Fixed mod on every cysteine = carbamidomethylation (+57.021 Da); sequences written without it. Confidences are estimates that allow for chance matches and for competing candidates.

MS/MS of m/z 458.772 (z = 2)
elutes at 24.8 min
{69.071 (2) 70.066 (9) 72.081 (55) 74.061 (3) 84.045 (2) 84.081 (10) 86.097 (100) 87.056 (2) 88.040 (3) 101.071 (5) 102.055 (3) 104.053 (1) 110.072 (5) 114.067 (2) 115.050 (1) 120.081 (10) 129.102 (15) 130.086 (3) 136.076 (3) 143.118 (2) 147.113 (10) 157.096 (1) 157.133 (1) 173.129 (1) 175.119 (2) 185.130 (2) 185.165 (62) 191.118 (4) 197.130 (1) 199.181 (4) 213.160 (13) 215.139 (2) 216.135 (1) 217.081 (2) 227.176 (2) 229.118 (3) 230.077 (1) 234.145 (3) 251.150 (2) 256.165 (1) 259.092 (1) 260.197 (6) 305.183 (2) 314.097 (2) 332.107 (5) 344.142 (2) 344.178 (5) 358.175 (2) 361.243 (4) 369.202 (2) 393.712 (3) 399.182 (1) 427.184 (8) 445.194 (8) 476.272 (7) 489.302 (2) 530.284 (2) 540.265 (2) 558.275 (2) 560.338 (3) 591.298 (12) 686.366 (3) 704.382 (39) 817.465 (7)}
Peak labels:
72.081  imm V
74.061  imm T
84.081  imm K-NH3
86.097  imm L/I
88.040  imm D
129.102  y1-H2O
130.086  y1-NH3
147.113  y1
185.165  a2
197.130  int. TL-H2O
199.181  int. II-CO
213.160  b2
215.139  int. TL
217.081  int. DT
227.176  int. II
229.118  int. ID
260.197  y2
314.097  int. DDT-H2O
332.107  int. DDT
344.142  int. IDD
344.178  y6-NH3++
361.243  y3
445.194  int. IDDT
476.272  y4
591.298  y5
686.366  y6-H2O
704.382  y6
817.465  y7
First choice: VIIDDTLK, probability 99%
Modified residues: none
Elemental formula: C41H73N9O14
Explained intensity: 80%
Bonds covered: 7 of 7
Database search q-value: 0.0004
Species: Anaerostipes caccae
Observed mass: 915.529 Da

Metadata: Organisms in this study: Anaerostipes caccae and Pseudoramibacter alactolyticus. Sample details: material: cells; time: mid-exponential phase. The protease used was trypsin. Fragmentation by HCD; spectra measured on Q Exactive.